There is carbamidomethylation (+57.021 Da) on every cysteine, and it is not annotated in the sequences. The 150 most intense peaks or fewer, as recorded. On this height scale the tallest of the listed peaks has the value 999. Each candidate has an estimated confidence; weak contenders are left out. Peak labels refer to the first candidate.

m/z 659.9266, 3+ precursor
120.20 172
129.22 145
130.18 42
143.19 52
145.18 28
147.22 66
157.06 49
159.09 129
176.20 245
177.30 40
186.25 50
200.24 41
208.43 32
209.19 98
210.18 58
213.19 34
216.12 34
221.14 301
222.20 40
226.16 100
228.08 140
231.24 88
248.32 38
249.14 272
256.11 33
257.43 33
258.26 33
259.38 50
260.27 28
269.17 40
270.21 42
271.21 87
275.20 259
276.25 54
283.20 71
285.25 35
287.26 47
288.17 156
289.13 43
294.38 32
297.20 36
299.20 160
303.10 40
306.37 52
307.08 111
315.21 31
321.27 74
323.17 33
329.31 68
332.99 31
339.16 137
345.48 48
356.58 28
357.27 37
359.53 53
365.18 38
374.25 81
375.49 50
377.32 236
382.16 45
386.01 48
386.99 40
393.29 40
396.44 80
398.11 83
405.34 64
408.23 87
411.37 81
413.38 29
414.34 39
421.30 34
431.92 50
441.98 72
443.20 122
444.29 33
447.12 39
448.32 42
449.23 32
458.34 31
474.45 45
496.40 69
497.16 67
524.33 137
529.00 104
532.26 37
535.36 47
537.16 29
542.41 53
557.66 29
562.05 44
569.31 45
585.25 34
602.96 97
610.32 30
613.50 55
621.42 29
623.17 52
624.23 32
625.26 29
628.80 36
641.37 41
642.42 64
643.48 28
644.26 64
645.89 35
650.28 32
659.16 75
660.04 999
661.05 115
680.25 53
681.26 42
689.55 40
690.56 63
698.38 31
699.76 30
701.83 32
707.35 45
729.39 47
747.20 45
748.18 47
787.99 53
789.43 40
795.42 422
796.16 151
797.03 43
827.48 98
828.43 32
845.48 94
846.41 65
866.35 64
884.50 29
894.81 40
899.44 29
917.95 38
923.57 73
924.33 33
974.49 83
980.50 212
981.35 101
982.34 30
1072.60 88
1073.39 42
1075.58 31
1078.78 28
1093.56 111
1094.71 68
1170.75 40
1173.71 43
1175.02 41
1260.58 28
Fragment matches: 147.22 y1; 275.20 y3; 374.25 y4; 845.48 y8; 249.14 b2; 405.34 b4; 707.35 b8; 129.22 y1-H2O; 443.20 y5-H3PO4; 1260.58 y13-H3PO4; 288.17 b3-H2O; 458.34 b5-H2O; 221.14 a2; 120.20 immonium F; 444.29 y5-H3PO4 iso1; 846.41 y8 iso1
Interpretation: FTGVASGSTGS(ph)TGSCS(ph)VGAK, 30%; FTGVASGSTGST(ph)GSCS(ph)VGAK, 25%; FTGVASGST(ph)GSTGSCS(ph)VGAK, 15%; FTGVAS(ph)GSTGSTGSCS(ph)VGAK, 15%; something else, 15%
The doubt is over which residue is modified.
Source protein: Serine/threonine-protein kinase tousled-like 1 (TLK1, Q9UKI8) | Protein positions: 67-86 | Taxon: Homo sapiens | Neutral mass: 1976.758 Da

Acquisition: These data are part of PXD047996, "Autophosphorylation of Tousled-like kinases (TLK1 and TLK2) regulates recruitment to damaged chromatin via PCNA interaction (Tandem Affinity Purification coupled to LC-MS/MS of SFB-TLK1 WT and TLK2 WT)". The sample analysed here came from Homo sapiens. The study asks how Tousled-like kinases TLK1 and TLK2 are recruited to damaged chromatin. This dataset holds tandem affinity purification mass spectrometry of tagged wild-type TLK1 and TLK2 expressed in HEK293T cells to identify their interaction partners. Sample conditions: strain: HEK293T; material: cell lysate, soluble fraction; genotype: overexpression of SFB-tagged TLK1 wild type; treatment: bait SFB-TLK1; time: 24 hours after transfection; medium: DMEM with 10% fetal bovine serum; extract: tandem affinity purification (streptavidin, S-protein). Instrument = Orbitrap Fusion. Fragment tolerance: 0.5 m/z.